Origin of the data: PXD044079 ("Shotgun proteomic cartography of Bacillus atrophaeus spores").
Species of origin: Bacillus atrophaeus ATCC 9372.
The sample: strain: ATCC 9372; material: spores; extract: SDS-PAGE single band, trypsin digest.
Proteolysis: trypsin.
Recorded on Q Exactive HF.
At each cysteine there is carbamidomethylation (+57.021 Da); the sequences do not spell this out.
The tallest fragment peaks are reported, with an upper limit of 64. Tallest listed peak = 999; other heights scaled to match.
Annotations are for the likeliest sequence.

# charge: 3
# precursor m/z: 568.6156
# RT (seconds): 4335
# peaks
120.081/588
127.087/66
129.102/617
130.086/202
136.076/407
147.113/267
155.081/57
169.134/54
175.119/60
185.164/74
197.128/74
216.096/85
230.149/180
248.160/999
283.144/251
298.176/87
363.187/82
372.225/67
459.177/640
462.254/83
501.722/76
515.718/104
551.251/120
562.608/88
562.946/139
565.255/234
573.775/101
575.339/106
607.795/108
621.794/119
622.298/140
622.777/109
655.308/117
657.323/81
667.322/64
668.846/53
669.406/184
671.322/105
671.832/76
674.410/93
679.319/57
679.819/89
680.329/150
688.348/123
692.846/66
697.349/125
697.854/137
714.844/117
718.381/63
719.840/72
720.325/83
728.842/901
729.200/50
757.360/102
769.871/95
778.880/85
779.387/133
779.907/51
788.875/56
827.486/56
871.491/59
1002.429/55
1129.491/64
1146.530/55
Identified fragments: 120.081 = immonium F, 129.102 = y(1)-18, 130.086 = y(1)-17, 136.076 = immonium Y, 147.113 = y(1), 230.149 = y(2)-18, 248.160 = y(2), 283.144 = a(2), 363.187 = y(3), 459.177 = b(7)^2, 462.254 = y(4), 515.718 = b(8)^2, 562.608 = p-18^3, 562.946 = p-18^3+i, 565.255 = b(9)^2, 575.339 = y(5), 621.794 = b(10)^2, 622.298 = b(10)^2+i, 667.322 = b(5), 671.322 = b(11)^2, 674.410 = y(6), 688.348 = y(12)-18^2, 697.349 = y(12)^2, 697.854 = y(12)^2+i, 719.840 = b(12)-18^2, 720.325 = b(12)-17^2, 728.842 = b(12)^2, 769.871 = y(13)-18^2, 778.880 = y(13)^2, 779.387 = y(13)^2+i, 1129.491 = b(9)
What it could be: {"FYNKNPDLVLVDTK with a calcium ion in place of two protons (+37.947 Da) (unlocalised)": "very likely, 90%"}
Protein match: Glycerol dehydrogenase (gldA, A0ABM5LTC0) | Organism: Bacillus atrophaeus | Observed mass: 1702.825 Da